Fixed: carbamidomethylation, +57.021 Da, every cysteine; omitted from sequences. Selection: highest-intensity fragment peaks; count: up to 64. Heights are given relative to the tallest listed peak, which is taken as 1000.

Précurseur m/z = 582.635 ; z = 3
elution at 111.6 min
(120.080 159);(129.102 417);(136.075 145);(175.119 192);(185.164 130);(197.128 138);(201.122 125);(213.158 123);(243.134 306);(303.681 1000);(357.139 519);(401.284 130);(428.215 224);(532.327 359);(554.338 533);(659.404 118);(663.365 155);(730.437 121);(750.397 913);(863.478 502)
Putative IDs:
1. IEGQPGSDVLSMMLLR	99%
Mods: none; Molecular formula: C74H128N20O24S2; Calculated monoisotopic mass: 1744.8852 Da; Bonds covered: 8 of 15; From protein: Ribonuclease R (vacB, Q8CWW9); Protein positions: 519-534; Taxon: Streptococcus mutans; Precursor neutral mass: 1744.883 Da
Matched peaks:
(120.080 159) unknown;(129.102 417) unknown;(136.075 145) unknown;(175.119 192) y1;(185.164 130) int(VL-CO);(197.128 138) unknown;(201.122 125) int(LS);(213.158 123) int(VL);(243.134 306) b2;(303.681 1000) unknown;(357.139 519) int(PGSD);(401.284 130) y3;(428.215 224) b4;(532.327 359) y4;(554.338 533) unknown;(659.404 118) unknown;(663.365 155) y5;(730.437 121) unknown;(750.397 913) y6;(863.478 502) y7

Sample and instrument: Derived from Streptococcus mutans serotype C. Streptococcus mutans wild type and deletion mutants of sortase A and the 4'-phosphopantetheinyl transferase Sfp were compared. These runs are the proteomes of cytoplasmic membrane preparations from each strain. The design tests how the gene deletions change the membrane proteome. Peptides were generated by digestion with trypsin. The peptides were measured on Q Exactive HF.